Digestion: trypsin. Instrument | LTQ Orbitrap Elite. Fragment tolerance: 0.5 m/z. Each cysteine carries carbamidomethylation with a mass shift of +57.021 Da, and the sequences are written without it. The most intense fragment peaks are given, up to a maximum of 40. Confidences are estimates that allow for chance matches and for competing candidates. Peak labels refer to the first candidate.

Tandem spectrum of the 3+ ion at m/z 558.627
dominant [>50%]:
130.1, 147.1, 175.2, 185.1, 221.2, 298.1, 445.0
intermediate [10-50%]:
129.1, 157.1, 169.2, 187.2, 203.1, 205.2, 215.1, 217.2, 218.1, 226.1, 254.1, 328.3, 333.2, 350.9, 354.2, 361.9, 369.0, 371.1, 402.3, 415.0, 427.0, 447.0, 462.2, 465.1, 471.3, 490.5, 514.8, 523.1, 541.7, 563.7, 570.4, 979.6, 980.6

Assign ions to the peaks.
| m/z | ion |
|---|---|
| 129.1 | y1-H2O |
| 147.1 | y1 |
| 175.2 | a2 |
| 185.1 | b2-H2O |
| 203.1 | b2 |
| 218.1 | y2 |
| 354.2 | y7++ |
| 462.2 | y10++ |
| 471.3 | y5 |
| 490.5 | y11++ |
| 563.7 | y12++ |
| 570.4 | y6 |
| 979.6 | y11 |
| 980.6 | y11 13C |

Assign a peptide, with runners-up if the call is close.
- TTLMTFGGGTHVGPVAK (99%)

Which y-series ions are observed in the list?
y1, y2, y5, y6, y7, y10, y11 and y12.